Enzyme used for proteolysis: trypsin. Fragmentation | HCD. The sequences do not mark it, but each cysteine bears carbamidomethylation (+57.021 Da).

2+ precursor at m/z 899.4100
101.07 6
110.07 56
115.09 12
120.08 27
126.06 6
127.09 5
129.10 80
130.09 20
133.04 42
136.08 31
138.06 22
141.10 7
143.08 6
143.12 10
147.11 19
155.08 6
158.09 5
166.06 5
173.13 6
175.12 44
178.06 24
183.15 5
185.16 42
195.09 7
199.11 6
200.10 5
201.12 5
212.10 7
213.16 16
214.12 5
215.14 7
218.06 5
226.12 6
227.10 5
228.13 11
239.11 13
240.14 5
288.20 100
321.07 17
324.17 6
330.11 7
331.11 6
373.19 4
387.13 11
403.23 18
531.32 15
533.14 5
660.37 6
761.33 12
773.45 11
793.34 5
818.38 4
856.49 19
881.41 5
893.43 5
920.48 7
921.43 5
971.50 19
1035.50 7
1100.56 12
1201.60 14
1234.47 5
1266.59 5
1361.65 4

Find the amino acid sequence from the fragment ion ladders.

With m/z 899.4100 and charge 2+, the precursor has a neutral mass of 1796.805 Da.

y series | from C-terminus | start H2O + H+ (19.018):
y1 175.12: +156.10 = R
y2 288.20: +113.08 = L/I
y3 403.23: +115.03 = D
y4 531.32: +128.09 = K
y5 660.37: +129.05 = E
y6 773.45: +113.08 = L/I
y7 920.48: +147.03 = M(+15.99)
y8 1035.50: +115.02 = D
Step from the final y ion to the whole peptide (MH+): 762.31 = a gap (residues unknown)

b series (read from the N-terminus; start 1.007, a proton):
b2 213.16: +212.15 = possibly L/I + V
b3 373.19: +160.03 = C(+57.02)

b 373.19 plus y 1035.50 differs from the neutral mass plus two protons by 390.13 = a gap (residues unknown)

So far the sequence reads {212.15}C{390.13}DM[Oxidation]LEKDLR, with masses in place of the unread parts. L = Leu or Ile.

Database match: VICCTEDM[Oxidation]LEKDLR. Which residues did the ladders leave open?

212.15: VI, 212.152 by calculation
390.13: C[Carbamidomethyl]TE, 390.121 by calculation
Calculated mass 1796.811 Da; observed 1796.805 Da.

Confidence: high
Peak assignments:
imm(C(cam)): 133.04
y1-NH3: 158.09
y1: 175.12
a2: 185.16
b2: 213.16
y2: 288.20
b3: 373.19
y3: 403.23
y4: 531.32
y5: 660.37
y12-CH4SO 2+: 761.33
y6: 773.45
y12 2+: 793.34
y7-CH4SO: 856.49
y7: 920.48
y8: 1035.50
y9-CH4SO: 1100.56
y10-CH4SO: 1201.60